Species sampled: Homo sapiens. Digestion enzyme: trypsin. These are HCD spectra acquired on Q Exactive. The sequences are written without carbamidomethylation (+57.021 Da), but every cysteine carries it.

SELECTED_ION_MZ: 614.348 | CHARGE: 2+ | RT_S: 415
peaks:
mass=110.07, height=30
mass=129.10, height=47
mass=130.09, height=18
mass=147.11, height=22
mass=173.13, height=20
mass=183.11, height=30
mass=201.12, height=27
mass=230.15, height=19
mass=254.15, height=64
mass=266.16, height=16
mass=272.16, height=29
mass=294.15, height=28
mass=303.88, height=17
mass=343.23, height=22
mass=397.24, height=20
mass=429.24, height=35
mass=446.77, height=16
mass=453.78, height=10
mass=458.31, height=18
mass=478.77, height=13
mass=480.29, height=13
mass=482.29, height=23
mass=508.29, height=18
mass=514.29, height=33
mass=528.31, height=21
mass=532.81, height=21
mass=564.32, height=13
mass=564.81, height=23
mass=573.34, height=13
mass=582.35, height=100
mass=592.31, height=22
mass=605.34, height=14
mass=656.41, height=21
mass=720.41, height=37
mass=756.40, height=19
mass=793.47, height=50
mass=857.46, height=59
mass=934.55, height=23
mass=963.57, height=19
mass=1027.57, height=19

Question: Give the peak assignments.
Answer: {"147.11": "y1", "294.15": "y2", "592.31": "y5", "720.41": "y6", "857.46": "y7", "429.24": "y7(2+)", "478.77": "y8(2+)", "1027.57": "y9", "514.29": "y9(2+)", "564.81": "y10(2+)", "201.12": "b2", "272.16": "b3", "508.29": "b5", "934.55": "b9", "129.10": "y1-18", "130.09": "y1-17", "230.15": "y2-64", "343.23": "y3-64", "528.31": "y5-64", "656.41": "y6-64", "793.47": "y7-64", "397.24": "y7-64(2+)", "446.77": "y8-64(2+)", "963.57": "y9-64", "482.29": "y9-64(2+)", "532.81": "y10-64(2+)", "183.11": "b2-18", "254.15": "b3-18", "173.13": "a2", "480.29": "a5", "582.35": "precursor-64(2+)", "605.34": "precursor-18(2+)", "266.16": "int(HK)", "110.07": "H immonium"}

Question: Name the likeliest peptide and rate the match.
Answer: VTAVHKANIM[Oxidation]K
Confidence: 99%
Alternative assignments: -

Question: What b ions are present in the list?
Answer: b2, b3, b5 and b9.